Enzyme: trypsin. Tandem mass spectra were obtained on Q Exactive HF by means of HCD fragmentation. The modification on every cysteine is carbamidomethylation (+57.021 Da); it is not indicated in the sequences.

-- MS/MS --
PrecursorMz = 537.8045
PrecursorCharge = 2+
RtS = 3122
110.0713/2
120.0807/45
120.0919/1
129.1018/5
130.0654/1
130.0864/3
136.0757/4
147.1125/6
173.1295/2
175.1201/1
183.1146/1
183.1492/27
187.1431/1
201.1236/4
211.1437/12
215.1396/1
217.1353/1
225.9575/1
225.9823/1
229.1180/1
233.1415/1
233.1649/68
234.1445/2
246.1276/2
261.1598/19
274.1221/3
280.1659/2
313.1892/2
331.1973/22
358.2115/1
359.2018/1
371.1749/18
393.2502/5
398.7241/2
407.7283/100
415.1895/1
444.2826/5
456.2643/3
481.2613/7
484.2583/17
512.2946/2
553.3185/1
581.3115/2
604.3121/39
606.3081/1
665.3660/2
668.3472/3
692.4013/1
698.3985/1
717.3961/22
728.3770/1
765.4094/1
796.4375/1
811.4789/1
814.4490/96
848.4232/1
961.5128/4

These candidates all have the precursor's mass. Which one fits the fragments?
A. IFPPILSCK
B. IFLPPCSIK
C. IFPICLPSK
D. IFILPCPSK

Option: C; peptide: IFPICLPSK. Matched fragment ions of the b and y series: 9 for A, 8 for B, 13 for C and 8 for D.

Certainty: confident
Identified fragments:
y7++: 407.73
y7+: 814.45
a2+: 233.16
immonium F: 120.08
y5+: 604.31
int PI-CO: 183.15
y3+: 331.20
y6+: 717.40
b2+: 261.16
int PIC: 371.17
int PICL: 484.26
int PI: 211.14
y8++: 481.26
y1+: 147.11
y4+: 444.28
y1-H2O+: 129.10
y8+: 961.51
int PICLPS: 668.35
y1-NH3+: 130.09
int IC: 274.12
y7-H2O++: 398.72
int PICLP: 581.31
y2+: 234.14
y3-H2O+: 313.19
int IC-CO: 246.13
y7-H2O+: 796.44
b3+: 358.21
y6++: 359.20